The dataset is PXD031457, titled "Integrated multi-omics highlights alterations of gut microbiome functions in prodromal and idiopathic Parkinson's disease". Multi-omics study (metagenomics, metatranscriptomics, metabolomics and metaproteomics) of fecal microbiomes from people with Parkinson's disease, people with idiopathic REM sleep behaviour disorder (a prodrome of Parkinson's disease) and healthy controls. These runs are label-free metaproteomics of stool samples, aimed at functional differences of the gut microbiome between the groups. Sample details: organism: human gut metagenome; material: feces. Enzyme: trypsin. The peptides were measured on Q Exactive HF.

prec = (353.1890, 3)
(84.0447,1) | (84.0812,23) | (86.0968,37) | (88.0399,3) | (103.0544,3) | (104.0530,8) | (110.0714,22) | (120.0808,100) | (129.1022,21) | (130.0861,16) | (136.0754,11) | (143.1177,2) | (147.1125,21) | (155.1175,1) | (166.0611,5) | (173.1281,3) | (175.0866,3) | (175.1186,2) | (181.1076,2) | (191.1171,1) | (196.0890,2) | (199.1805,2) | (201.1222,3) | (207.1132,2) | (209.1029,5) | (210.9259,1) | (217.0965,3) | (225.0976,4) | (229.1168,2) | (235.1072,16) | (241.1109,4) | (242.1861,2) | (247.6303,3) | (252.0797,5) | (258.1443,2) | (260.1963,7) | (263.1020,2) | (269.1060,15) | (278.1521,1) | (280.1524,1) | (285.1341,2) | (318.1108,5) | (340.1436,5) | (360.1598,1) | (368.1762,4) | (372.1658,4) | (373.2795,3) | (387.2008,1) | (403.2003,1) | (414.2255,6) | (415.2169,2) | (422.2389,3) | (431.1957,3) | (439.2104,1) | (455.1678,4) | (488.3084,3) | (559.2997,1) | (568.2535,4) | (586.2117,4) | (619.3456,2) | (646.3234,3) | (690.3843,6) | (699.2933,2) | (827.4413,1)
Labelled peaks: 147.1125 -> y(1) +K | 260.1963 -> y(2) +L | 373.2795 -> y(3) +L | 488.3084 -> y(4) +D | 619.3456 -> y(5) +M | 690.3843 -> y(6) +A | 827.4413 -> y(7) +H | 414.2255 -> y(7)++ | 368.1762 -> b(3) +VMH | 439.2104 -> b(4) +A | 129.1022 -> y(1)-H2O | 130.0861 -> y(1)-NH3 | 242.1861 -> y(2)-H2O | 318.1108 -> int AMD | 340.1436 -> int MHA | 360.1598 -> int MDL | 431.1957 -> int AMDL | 455.1678 -> int HAMD | 84.0812 -> imm K-NH3 | 86.0968 -> imm L/I | 88.0399 -> imm D | 104.0530 -> imm M | 110.0714 -> imm H
What it could be:
1. VMHAMDLLK [firm, 99%]
Modifications: none
Chemical formula: C46H80N12O12S2
Explained intensity: 46%
Backbone bonds with an ion: 7 of 8
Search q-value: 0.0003
Precursor neutral mass: 1056.545 Da